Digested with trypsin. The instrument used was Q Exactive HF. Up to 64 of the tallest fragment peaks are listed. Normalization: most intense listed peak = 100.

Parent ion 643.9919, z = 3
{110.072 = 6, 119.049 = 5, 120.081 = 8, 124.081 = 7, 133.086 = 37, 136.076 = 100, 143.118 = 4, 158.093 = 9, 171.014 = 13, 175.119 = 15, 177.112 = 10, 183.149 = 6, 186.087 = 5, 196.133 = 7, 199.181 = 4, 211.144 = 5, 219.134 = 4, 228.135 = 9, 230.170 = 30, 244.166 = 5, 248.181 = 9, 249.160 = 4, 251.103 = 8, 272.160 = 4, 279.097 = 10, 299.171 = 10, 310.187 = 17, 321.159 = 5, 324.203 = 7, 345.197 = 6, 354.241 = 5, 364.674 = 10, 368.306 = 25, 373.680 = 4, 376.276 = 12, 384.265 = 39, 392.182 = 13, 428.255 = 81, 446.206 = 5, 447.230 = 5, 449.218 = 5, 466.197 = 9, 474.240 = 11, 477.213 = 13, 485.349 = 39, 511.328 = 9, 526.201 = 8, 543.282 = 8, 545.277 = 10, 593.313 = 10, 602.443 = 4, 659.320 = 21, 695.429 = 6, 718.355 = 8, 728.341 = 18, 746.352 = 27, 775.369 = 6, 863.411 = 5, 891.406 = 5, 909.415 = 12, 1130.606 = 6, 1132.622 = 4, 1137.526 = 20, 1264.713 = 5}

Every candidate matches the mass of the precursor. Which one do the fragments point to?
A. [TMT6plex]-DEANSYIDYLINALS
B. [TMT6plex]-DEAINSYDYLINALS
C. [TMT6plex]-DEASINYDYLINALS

It is A, [TMT6plex]-DEANSYIDYLINALS. The b and y ion matches total 8 for A, 5 for B and 5 for C.

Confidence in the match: 0.99
Peak labels: 136.076: imm(Y) | 219.134: y2 | 230.170: intact tag | 272.160: y3-H2O | 299.171: internal-INA | 345.197: b1 | 392.182: internal-YID | 474.240: b2 | 545.277: b3 | 659.320: b4 | 718.355: a5 | 728.341: b5-H2O | 746.352: b5 | 891.406: b6-H2O | 909.415: b6 | 1137.526: b8